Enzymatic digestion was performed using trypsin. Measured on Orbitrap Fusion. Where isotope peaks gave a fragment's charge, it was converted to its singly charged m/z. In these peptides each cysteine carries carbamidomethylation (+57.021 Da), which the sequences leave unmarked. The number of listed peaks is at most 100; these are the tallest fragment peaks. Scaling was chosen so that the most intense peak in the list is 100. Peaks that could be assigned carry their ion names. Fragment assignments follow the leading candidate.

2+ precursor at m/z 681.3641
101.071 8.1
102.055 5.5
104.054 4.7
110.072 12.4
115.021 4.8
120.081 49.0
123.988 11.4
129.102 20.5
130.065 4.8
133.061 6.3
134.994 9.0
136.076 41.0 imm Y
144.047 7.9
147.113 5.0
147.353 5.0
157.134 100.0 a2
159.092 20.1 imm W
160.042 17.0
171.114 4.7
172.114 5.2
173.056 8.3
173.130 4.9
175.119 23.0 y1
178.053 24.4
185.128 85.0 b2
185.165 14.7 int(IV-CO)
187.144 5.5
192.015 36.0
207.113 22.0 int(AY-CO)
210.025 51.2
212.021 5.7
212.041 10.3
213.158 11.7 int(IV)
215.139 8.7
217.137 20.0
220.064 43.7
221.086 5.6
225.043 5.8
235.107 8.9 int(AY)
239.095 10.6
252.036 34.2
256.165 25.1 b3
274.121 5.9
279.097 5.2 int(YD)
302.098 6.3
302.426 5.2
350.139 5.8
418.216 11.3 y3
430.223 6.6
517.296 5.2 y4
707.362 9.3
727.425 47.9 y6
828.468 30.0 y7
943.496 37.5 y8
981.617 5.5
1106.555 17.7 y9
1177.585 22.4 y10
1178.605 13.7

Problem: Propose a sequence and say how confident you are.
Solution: {"AIAYDTPIVGWR": "secure"}

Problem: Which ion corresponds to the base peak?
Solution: m/z 157.134, ion a2, the first 2 residues (AI), charge 1+, minus CO.

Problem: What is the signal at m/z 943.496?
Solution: m/z 943.496, ion y8, the last 8 residues (DTPIVGWR), charge 1+.

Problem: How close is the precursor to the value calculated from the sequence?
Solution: The calculated value is m/z 681.3642, and the resulting error is -0.2 ppm.

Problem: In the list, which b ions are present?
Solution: b2 and b3.